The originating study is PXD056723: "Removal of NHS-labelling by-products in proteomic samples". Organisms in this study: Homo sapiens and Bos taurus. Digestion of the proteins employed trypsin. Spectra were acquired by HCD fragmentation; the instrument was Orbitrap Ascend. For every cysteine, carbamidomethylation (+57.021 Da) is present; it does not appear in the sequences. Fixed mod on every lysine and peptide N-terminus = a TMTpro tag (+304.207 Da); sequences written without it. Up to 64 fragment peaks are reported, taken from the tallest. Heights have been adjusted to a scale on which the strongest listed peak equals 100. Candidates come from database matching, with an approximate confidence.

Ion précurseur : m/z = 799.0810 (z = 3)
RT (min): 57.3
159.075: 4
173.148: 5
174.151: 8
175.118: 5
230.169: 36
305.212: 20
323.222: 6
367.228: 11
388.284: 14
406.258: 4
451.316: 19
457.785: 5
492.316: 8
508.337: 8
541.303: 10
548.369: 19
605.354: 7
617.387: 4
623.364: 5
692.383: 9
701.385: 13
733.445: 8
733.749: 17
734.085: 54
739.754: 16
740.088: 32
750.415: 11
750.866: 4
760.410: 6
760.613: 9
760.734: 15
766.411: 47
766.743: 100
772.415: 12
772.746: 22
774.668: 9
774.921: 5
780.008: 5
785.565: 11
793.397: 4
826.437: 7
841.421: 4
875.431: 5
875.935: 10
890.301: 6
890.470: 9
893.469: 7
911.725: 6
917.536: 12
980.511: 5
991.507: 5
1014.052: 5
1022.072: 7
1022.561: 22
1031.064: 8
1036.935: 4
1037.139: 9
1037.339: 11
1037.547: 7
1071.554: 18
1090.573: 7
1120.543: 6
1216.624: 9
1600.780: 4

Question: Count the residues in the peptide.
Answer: 16 residues.

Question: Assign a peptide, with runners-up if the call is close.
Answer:
* TAQSPAMVGS(ph)PIRS(ph)PK - 90%

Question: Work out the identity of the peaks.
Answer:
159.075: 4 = ?
173.148: 5 = ?
174.151: 8 = ?
175.118: 5 = ?
230.169: 36 = ?
305.212: 20 = cleaved tag
323.222: 6 = ?
367.228: 11 = ?
388.284: 14 = ?
406.258: 4 = b1
451.316: 19 = y1
457.785: 5 = ?
492.316: 8 = y6-H3PO4++
508.337: 8 = ?
541.303: 10 = y6++
548.369: 19 = y2
605.354: 7 = b3
617.387: 4 = y3-H3PO4
623.364: 5 = ?
692.383: 9 = b4
701.385: 13 = ?
733.445: 8 = ?
733.749: 17 = ?
734.085: 54 = ?
739.754: 16 = ?
740.088: 32 = ?
750.415: 11 = ?
750.866: 4 = ?
760.410: 6 = ?
760.613: 9 = ?
760.734: 15 = ?
766.411: 47 = parent-H3PO4+++
766.743: 100 = parent-H3PO4+++ isotope
772.415: 12 = b5-NH3
772.746: 22 = ?
774.668: 9 = ?
774.921: 5 = ?
780.008: 5 = ?
785.565: 11 = ?
793.397: 4 = parent-NH3+++
826.437: 7 = ?
841.421: 4 = ?
875.431: 5 = b14-H3PO4++
875.935: 10 = ?
890.301: 6 = ?
890.470: 9 = ?
893.469: 7 = ?
911.725: 6 = ?
917.536: 12 = ?
980.511: 5 = ?
991.507: 5 = b7
1014.052: 5 = ?
1022.072: 7 = ?
1022.561: 22 = ?
1031.064: 8 = ?
1036.935: 4 = ?
1037.139: 9 = ?
1037.339: 11 = ?
1037.547: 7 = ?
1071.554: 18 = ?
1090.573: 7 = b8
1120.543: 6 = ?
1216.624: 9 = b10-H3PO4
1600.780: 4 = ?

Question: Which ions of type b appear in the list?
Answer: b1, b3, b4, b7 and b8.

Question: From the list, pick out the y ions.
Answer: y1, y2 and y6.

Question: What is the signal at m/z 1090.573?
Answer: The ion at m/z 1090.573 is b8, corresponding to the first 8 residues (TAQSPAMV), charge 1+.

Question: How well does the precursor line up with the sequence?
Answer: The theoretical value, m/z 799.0749, yields a relative error of +7.6 ppm.